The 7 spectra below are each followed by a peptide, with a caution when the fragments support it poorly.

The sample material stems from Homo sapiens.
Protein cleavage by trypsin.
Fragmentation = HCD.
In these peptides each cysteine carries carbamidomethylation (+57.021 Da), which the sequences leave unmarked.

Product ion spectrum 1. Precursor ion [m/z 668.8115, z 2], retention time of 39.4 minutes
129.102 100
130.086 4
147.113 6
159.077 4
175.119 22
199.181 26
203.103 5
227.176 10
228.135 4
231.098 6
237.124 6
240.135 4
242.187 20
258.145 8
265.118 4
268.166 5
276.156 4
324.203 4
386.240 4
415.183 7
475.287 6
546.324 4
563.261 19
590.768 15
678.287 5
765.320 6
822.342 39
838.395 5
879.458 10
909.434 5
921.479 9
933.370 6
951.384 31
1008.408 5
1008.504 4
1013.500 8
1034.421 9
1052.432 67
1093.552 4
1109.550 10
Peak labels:
a1: 129.102
y1: 175.119
int TE-CO: 203.103
int TE: 231.098
b2-NH3: 268.166
b3: 386.240
y4: 563.261
y10^2: 590.768
y5: 678.287
y6: 765.320
y7: 822.342
y8-H2O: 933.370
y8: 951.384
y9-H2O: 1034.421
y9: 1052.432
Shortlist:
* [Carbamyl]-LKTEGSDLCDR [0.99]
PTMs: carbamylation on the N-terminus
Backbone bonds with an ion: 8 of 10
Source protein: Dolichyl-diphosphooligosaccharide--protein glycosyltransferase subunit 1 (RPN1, P04843)
Measured neutral mass: 1335.608 Da

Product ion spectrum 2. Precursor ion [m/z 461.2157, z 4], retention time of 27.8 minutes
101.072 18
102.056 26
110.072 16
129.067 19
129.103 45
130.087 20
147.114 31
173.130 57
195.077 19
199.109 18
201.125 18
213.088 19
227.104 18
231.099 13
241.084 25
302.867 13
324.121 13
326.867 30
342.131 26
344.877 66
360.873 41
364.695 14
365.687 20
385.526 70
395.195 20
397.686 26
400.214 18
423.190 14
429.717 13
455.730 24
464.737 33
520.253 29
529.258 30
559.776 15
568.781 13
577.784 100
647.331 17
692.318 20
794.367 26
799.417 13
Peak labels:
int AG-CO: 101.072
a1: 102.056
Imm-H: 110.072
int AG: 129.067
y1-H2O: 129.103
y1-NH3: 130.087
y1: 147.114
int TV-CO: 173.130
int PE-CO: 199.109
int TV: 201.125
int DP: 213.088
int PE: 227.104
a2: 231.099
b2-H2O: 241.084
b3-H2O: 342.131
y7^2: 364.695
y11^3: 385.526
y8^2: 400.214
y9-H2O^2: 455.730
y9^2: 464.737
y10-H2O^2: 520.253
y10^2: 529.258
y11-H2O^2: 568.781
y11^2: 577.784
y13^2: 692.318
y8: 799.417
Shortlist:
* EETVNDPEEAGHRSGSK [0.90]
PTMs: none
Backbone bonds with an ion: 7 of 16
Source protein: Nucleolar protein 56 (NOP56, O00567)
Measured neutral mass: 1840.834 Da

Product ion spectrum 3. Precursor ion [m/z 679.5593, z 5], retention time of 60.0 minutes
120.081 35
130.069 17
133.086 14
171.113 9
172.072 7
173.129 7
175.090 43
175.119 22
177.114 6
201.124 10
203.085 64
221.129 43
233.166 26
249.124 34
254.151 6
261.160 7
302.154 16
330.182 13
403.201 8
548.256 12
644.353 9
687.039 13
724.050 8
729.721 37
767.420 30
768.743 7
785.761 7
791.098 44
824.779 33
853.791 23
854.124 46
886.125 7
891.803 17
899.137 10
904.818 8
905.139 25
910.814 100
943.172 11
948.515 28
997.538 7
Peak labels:
Imm-F: 120.081
int AV: 171.113
int GN: 172.072
int VT-CO: 173.129
a2: 175.090
y1: 175.119
int VT: 201.124
b2: 203.085
int TF-CO: 221.129
int FI-CO: 233.166
int TF: 249.124
int FI: 261.160
b3: 302.154
b4: 403.201
y16^3: 687.039
y17^3: 729.721
y18^3: 767.420
y19^3: 791.098
y20^3: 824.779
y21^3: 853.791
y21^3 iso1: 854.124
y22^3: 891.803
b24^3: 905.139
y23^3: 910.814
y24^3: 948.515
y25^3: 997.538
Shortlist:
* MAVTFIGNSTAIQELFKRISEQFTAMFRR selected as M+1 [0.70]
* MAVTFIGN[Deamidated]STAIQELFKRISEQFTAMFRR [0.10]
* MAVTFIGNSTAIQ[Deamidated]ELFKRISEQFTAMFRR [0.05]
* MAVTFIGNSTAIQELFKRISEQ[Deamidated]FTAMFRR [0.05]
Source protein: Tubulin beta chain (TUBB, P07437)
Measured neutral mass: 3392.760 Da (M+1 peak)

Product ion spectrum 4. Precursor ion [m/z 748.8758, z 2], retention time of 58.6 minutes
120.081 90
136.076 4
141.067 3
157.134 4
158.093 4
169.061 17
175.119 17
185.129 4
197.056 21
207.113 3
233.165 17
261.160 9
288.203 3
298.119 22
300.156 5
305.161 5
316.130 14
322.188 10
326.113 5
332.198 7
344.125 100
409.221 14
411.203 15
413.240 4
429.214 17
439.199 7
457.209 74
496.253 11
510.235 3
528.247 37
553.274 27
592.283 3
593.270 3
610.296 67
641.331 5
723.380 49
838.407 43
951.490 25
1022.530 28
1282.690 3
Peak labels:
Imm-F: 120.081
int IA-CO: 157.134
y1-NH3: 158.093
y1: 175.119
int IA: 185.129
b2-H2O: 197.056
int FI-CO: 233.165
int FI: 261.160
int ALD: 300.156
y2-NH3: 305.161
y2: 322.188
int FIA: 332.198
b3-H2O: 344.125
y3: 409.221
int IALD: 413.240
b4-H2O: 457.209
y4: 496.253
b5-H2O: 528.247
y5: 553.274
y6-H2O: 592.283
y6-NH3: 593.270
y6: 610.296
b6-H2O: 641.331
y7: 723.380
y8: 838.407
y9: 951.490
y10: 1022.530
y12: 1282.690
Shortlist:
* [Acetyl]-GDFIALDLGGSSFR [0.99]
PTMs: acetylation on the N-terminus
Backbone bonds with an ion: 11 of 13
Source protein: Hexokinase-1 (HK1, P19367)
Measured neutral mass: 1495.737 Da

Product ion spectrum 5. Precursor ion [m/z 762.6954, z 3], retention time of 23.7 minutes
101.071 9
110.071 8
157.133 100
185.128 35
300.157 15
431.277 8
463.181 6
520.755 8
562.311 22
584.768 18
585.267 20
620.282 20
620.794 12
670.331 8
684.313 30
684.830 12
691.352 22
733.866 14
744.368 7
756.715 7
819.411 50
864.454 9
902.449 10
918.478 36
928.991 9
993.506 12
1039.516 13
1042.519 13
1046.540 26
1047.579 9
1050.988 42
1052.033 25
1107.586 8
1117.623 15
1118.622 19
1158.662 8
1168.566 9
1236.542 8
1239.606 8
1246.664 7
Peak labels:
Imm-Q: 101.071
Imm-H: 110.071
a2: 157.133
b2: 185.128
b3: 300.157
y3: 431.277
y4: 562.311
b10^2: 584.768
b10^2 iso1: 585.267
b11^2: 620.282
b12^2: 684.313
y5: 691.352
y6: 819.411
y7: 918.478
y8: 1046.540
y17^2: 1050.988
Shortlist:
* ALDEETRSHEAQVQEMRQK selected as M+1 [0.90]
PTMs: none
Backbone bonds with an ion: 9 of 18
Source protein: Myosin-11 (MYH11, P35749)
Measured neutral mass: 2285.064 Da (M+1 peak)

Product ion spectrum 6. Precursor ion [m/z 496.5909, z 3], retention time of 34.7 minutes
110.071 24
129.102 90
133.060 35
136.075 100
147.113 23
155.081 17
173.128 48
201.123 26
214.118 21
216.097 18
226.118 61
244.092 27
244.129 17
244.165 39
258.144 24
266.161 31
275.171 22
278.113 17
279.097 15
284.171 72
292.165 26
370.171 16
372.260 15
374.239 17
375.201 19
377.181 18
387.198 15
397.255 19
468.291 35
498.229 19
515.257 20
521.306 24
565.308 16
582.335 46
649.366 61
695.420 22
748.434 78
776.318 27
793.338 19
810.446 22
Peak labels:
Imm-H: 110.071
y1-H2O: 129.102
Imm-Y: 136.075
y1: 147.113
y2-H2O: 266.161
y2: 284.171
b3-NH3: 370.171
b3: 387.198
y3: 397.255
y4: 468.291
b4-NH3: 498.229
b4: 515.257
y5-NH3: 565.308
y5: 582.335
y6: 695.420
b6-NH3: 776.318
b6: 793.338
y7: 810.446
Shortlist:
* [Carbamyl]-KSQQYDLNALHK [0.99]
PTMs: carbamylation on the N-terminus
Backbone bonds with an ion: 9 of 11
Measured neutral mass: 1486.751 Da

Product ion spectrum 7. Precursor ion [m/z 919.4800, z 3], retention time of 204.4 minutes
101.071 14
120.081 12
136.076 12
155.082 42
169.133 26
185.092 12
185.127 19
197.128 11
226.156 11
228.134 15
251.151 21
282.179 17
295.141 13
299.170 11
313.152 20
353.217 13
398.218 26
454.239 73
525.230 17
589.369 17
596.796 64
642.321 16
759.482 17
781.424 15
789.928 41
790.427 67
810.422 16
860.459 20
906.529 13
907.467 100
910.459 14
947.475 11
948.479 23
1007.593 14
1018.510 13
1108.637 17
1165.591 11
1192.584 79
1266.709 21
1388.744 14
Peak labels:
Imm-Q: 101.071
Imm-F: 120.081
Imm-Y: 136.076
y5: 589.369
y7: 759.482
y15-NH3^2: 781.424
y15^2: 789.928
y15^2 iso1: 790.427
y9: 1007.593
y10: 1108.637
y12: 1266.709
Shortlist:
* [Carbamyl]-YLTWASRQEPSQGTTTFAVTSILR [0.90]
PTMs: carbamylation on the N-terminus
Backbone bonds with an ion: 6 of 23
Source protein: Immunoglobulin heavy constant alpha 1 (IGHA1, P01876)
Measured neutral mass: 2755.418 Da